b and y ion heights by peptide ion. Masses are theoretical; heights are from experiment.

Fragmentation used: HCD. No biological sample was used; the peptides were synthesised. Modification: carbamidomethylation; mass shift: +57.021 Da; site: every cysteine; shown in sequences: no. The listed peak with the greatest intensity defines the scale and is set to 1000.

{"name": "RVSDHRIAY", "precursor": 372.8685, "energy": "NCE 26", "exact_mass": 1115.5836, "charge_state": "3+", "peaks": [[182.081,584,"y1"],[253.118,119,"y2"],[256.177,46,"b2"],[298.151,65,"b5(2+)"],[330.185,269,"y5(2+)"],[343.209,35,"b3"],[376.202,814,"b6(2+)"],[432.744,287,"b7(2+)"],[458.236,644,"b4"],[468.262,1000,"b8(2+)"],[522.303,264,"y4"],[659.362,98,"y5"]]}

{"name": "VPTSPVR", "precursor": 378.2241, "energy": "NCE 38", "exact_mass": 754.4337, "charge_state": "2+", "peaks": [[175.119,315,"y1"],[197.128,105,"b2"],[274.187,24,"y2"],[280.164,30,"y5(2+)"],[298.176,32,"b3"],[328.690,159,"y6(2+)"],[371.240,220,"y3"],[458.272,579,"y4"],[559.320,1000,"y5"],[656.373,266,"y6"]]}

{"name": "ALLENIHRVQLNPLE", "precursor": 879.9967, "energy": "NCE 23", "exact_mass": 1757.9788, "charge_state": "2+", "peaks": [[185.128,34,"b2"],[261.145,22,"y2"],[298.213,25,"b3"],[358.197,549,"y3"],[427.255,25,"b4"],[472.240,183,"y4"],[541.298,24,"b5"],[585.324,79,"y5"],[587.838,33,"b10(2+)"],[644.380,75,"b11(2+)"],[654.382,43,"b6"],[666.873,32,"y11(2+)"],[701.402,1000,"b12(2+)"],[713.383,71,"y6"],[749.928,180,"b13(2+)"],[787.936,99,"y13(2+)"],[791.441,108,"b7"],[806.470,676,"b14(2+)"],[812.451,72,"y7"],[947.542,87,"b8"],[968.552,124,"y8"],[1046.611,112,"b9"],[1105.611,135,"y9"],[1174.669,106,"b10"],[1218.695,25,"y10"],[1287.753,164,"b11"],[1332.738,28,"y11"],[1401.796,351,"b12"]]}

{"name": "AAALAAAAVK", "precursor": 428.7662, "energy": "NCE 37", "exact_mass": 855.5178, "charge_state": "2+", "peaks": [[143.081,1000,"b2"],[147.113,329,"y1"],[214.119,831,"b3"],[246.181,232,"y2"],[317.218,211,"y3"],[327.203,248,"b4"],[388.255,184,"y4"],[398.240,280,"b5"],[459.293,279,"y5"],[469.277,152,"b6"],[530.330,680,"y6"],[643.414,227,"y7"],[714.451,186,"y8"],[785.488,19,"y9"]]}

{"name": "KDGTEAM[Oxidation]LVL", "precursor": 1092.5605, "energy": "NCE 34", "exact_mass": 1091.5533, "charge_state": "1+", "peaks": [[231.170,71,"y2"],[244.129,239,"b2"],[301.151,53,"b3"],[402.198,155,"b4"],[531.241,464,"b5"],[602.278,768,"b6"],[749.313,627,"b7"],[862.398,1000,"b8"],[961.466,866,"b9"]]}

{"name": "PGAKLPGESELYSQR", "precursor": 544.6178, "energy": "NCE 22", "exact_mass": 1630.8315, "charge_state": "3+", "peaks": [[155.081,46,"b2"],[175.119,36,"y1"],[226.119,23,"b3"],[277.140,80,"y4(2+)"],[282.679,35,"b6(2+)"],[303.178,47,"y2"],[333.682,109,"y5(2+)"],[354.214,28,"b4"],[375.711,167,"b8(2+)"],[390.210,397,"y3"],[398.203,25,"y6(2+)"],[419.227,220,"b9(2+)"],[441.719,111,"y7(2+)"],[467.298,102,"b5"],[483.748,714,"b10(2+)"],[540.290,903,"b11(2+)"],[553.273,1000,"y4"],[583.278,130,"y10(2+)"],[621.822,219,"b12(2+)"],[639.820,25,"y11(2+)"],[665.338,48,"b13(2+)"],[666.357,417,"y5"],[703.867,94,"y12(2+)"],[739.386,66,"y13(2+)"],[750.414,119,"b8"],[767.897,302,"y14(2+)"],[795.400,112,"y6"],[837.446,37,"b9"],[882.432,103,"y7"],[966.489,112,"b10"],[1079.573,36,"b11"]]}

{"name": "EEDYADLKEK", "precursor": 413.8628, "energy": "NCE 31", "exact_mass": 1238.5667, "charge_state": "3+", "peaks": [[147.113,131,"y1"],[259.092,37,"b2"],[259.171,520,"y4(2+)"],[276.155,256,"y2"],[316.684,247,"y5(2+)"],[352.203,565,"y6(2+)"],[404.250,450,"y3"],[433.735,383,"y7(2+)"],[491.248,313,"y8(2+)"],[517.334,521,"y4"],[632.361,780,"y5"],[703.398,1000,"y6"],[866.462,59,"y7"],[964.426,14,"b8"]]}

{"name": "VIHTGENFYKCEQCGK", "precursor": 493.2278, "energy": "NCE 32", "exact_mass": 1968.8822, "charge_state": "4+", "peaks": [[147.113,164,"y1"],[204.134,241,"y2"],[213.160,34,"b2"],[311.137,31,"y5(2+)"],[319.169,75,"b6(2+)"],[350.219,313,"b3"],[358.157,29,"y8(3+)"],[364.165,446,"y3"],[376.190,72,"b7(2+)"],[391.152,30,"y6(2+)"],[407.179,64,"y9(3+)"],[451.266,98,"b4"],[455.199,603,"y7(2+)"],[492.223,183,"y4"],[508.288,101,"b5"],[536.731,1000,"y8(2+)"],[586.584,126,"y14(3+)"],[610.265,388,"y9(2+)"],[621.266,263,"y5"],[637.330,365,"b6"],[667.287,209,"y10(2+)"],[739.840,29,"b12(2+)"],[751.373,497,"b7"],[760.319,86,"y12(2+)"],[781.297,910,"y6"],[810.843,169,"y13(2+)"],[898.442,64,"b8"],[909.392,326,"y7"],[1072.455,64,"y8"]]}

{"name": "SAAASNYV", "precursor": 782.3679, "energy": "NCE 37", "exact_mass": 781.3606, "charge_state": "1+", "peaks": [[159.076,230,"b2"],[230.114,1000,"b3"],[281.150,362,"y2"],[301.151,288,"b4"],[388.183,186,"b5"],[502.226,133,"b6"],[665.289,183,"b7"]]}

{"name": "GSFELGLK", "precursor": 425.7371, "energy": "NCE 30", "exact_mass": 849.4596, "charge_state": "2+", "peaks": [[145.061,303,"b2"],[147.113,330,"y1"],[260.197,92,"y2"],[317.218,319,"y3"],[353.710,405,"y6(2+)"],[397.226,131,"y7(2+)"],[430.302,668,"y4"],[559.345,886,"y5"],[706.413,1000,"y6"]]}

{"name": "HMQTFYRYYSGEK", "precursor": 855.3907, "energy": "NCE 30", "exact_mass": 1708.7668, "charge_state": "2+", "peaks": [[147.113,131,"y1"],[269.107,1000,"b2"],[333.177,153,"y3"],[397.165,72,"b3"],[420.209,174,"y4"],[498.213,45,"b4"],[583.272,41,"y5"],[782.338,333,"b12(2+)"],[786.861,376,"y12(2+)"],[964.446,77,"b7"],[1065.500,60,"y8"],[1212.568,140,"y9"],[1290.572,65,"b9"],[1313.616,292,"y10"],[1441.675,567,"y11"],[1572.715,229,"y12"]]}